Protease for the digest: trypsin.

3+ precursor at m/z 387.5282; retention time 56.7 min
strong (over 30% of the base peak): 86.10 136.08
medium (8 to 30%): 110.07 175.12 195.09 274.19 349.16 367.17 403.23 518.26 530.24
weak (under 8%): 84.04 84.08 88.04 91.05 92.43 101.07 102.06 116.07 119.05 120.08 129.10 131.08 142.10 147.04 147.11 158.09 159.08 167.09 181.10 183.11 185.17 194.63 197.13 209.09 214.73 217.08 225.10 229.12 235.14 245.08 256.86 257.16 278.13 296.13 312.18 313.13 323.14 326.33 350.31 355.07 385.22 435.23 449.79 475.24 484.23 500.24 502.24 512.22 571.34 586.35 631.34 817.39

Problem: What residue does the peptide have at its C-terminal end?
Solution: R (arginine).

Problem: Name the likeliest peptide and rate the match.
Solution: GHTAYLDEVR
Probability correct: 99%

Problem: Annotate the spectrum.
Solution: 84.04 (imm(E-H2O)), 86.10 (imm(L/I)), 88.04 (imm(D)), 102.06 (imm(E)), 110.07 (imm(H)), 136.08 (imm(Y)), 158.09 (y1-NH3), 167.09 (a2), 175.12 (y1), 195.09 (b2), 217.08 (internal-DE-CO), 229.12 (internal-LD), 245.08 (internal-DE), 257.16 (y2-NH3), 274.19 (y2), 278.13 (b3-H2O), 296.13 (b3), 349.16 (b4-H2O), 367.17 (b4), 385.22 (y3-H2O), 403.23 (y3), 475.24 (y8-NH3++), 500.24 (y4-H2O), 502.24 (a5), 512.22 (b5-H2O), 518.26 (y4), 530.24 (b5), 631.34 (y5)

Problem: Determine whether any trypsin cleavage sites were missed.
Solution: Missed sites: 0.

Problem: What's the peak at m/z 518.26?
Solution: What appears at m/z 518.26 is y4, namely the last 4 residues (DEVR), charge 1+.

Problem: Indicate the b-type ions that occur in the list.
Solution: b2, b3, b4 and b5.